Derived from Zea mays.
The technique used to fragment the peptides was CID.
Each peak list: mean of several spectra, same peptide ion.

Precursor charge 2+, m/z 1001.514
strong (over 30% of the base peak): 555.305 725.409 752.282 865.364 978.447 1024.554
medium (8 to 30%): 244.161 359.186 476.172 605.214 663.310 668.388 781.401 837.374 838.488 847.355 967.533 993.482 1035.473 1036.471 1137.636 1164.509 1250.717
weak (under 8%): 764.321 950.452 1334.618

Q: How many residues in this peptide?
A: It has 18 residues.

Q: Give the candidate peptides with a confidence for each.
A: TDVC(+57.02)EFLIGELGLPVDPK [near certain, 99%]

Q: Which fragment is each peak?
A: y5 (555.31), y10 (1024.55), b7 (865.36), b8 (978.45), y7 (725.41), b6 (752.28), y11 (1137.64), y6 (668.39), b5 (605.21), y8 (838.49), y9 (967.53), y3 (359.19), y12 (1250.72), y2 (244.16), a7 (837.37), b9 13C (1036.47), b10 (1164.51), b4 (476.17), b7-H2O (847.36), b9 (1035.47), a8 (950.45), b12 (1334.62)

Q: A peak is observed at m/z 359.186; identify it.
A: mz=359.186; ion=y3; description=the last 3 residues (DPK), charge 1+

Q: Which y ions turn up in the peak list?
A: y2, y3, y5, y6, y7, y8, y9, y10, y11 and y12.

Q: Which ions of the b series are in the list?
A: b4, b5, b6, b7, b8, b9, b10 and b12.